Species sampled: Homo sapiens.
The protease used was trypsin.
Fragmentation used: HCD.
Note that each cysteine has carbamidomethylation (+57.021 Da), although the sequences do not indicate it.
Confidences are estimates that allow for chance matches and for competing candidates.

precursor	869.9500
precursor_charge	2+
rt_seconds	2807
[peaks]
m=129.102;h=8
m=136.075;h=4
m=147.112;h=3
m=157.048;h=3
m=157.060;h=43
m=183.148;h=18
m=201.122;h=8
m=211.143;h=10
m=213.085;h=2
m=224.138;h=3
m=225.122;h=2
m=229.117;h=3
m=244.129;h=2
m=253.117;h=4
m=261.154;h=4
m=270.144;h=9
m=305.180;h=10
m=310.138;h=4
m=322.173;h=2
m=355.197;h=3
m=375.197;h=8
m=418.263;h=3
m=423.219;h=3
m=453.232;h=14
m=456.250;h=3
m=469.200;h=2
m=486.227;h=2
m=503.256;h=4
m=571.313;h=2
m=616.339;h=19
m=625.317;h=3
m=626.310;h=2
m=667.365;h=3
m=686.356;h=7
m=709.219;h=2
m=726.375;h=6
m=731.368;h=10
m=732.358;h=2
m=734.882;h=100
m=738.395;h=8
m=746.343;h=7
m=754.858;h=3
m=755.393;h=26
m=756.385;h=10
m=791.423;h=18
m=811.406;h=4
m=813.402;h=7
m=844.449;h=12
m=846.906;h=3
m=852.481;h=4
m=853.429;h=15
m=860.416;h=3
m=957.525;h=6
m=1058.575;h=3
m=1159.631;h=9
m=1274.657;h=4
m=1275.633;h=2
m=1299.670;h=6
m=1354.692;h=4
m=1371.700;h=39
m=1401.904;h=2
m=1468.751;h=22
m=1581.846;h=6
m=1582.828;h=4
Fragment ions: 129.102 y1-H2O | 147.112 y1 | 183.148 internal-LP-CO | 201.122 internal-LD-CO | 211.143 internal-LP | 213.085 internal-PD | 229.117 internal-LD | 244.129 y2-NH3 | 253.117 b2-H2O | 261.154 y2 | 310.138 internal-PPD | 375.197 y3 | 423.219 internal-LPPD | 486.227 y4-NH3 | 503.256 y4 | 571.313 y10-H2O++ | 616.339 y5 | 625.317 internal-PPDTTL | 686.356 y12++ | 726.375 y13-NH3++ | 731.368 y6 | 734.882 y13++ | 791.423 y14++ | 844.449 y7 | 957.525 y8 | 1058.575 y9 | 1159.631 y10 | 1274.657 y11 | 1354.692 y12-NH3 | 1371.700 y12 | 1468.751 y13 | 1581.846 y14
Matches:
- [Acetyl]-DLPPDTTLLDLQNNK: fairly confident
Modifications: acetylation on the N-terminus
Monoisotopic mass: 1737.8785 Da
Precursor mass error: +4.0 ppm
Bond coverage: 14 of 14
Protein: Decorin (DCN, P07585)
Protein positions: 78-92
Protein's organism: Homo sapiens